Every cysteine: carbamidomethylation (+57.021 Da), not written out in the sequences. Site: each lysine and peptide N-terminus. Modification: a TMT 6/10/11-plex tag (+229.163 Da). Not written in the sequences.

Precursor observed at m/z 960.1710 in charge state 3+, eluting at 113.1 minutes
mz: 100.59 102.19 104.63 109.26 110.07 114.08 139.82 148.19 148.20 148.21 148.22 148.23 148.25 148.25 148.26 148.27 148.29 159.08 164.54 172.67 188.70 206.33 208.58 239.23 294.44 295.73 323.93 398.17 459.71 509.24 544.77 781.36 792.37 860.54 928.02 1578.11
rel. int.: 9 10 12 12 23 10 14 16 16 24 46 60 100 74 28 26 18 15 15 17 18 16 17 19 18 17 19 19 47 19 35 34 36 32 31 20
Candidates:
* YESGDHVAVYPANDSALVSQLGK [about even, 60%]
* other [about even, 40%]
Measured neutral mass: 2877.491 Da
Annotation:
860.54	y6
781.36	b5
459.71	b6++
509.24	b7++
544.77	b8++
398.17	int. PAND
110.07	H immonium

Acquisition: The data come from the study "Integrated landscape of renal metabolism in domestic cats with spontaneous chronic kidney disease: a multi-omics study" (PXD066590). The sample was taken from Felis catus. Conditions of this sample: material: kidney medulla. enzyme=trypsin. Which instrument? Orbitrap Fusion Lumos.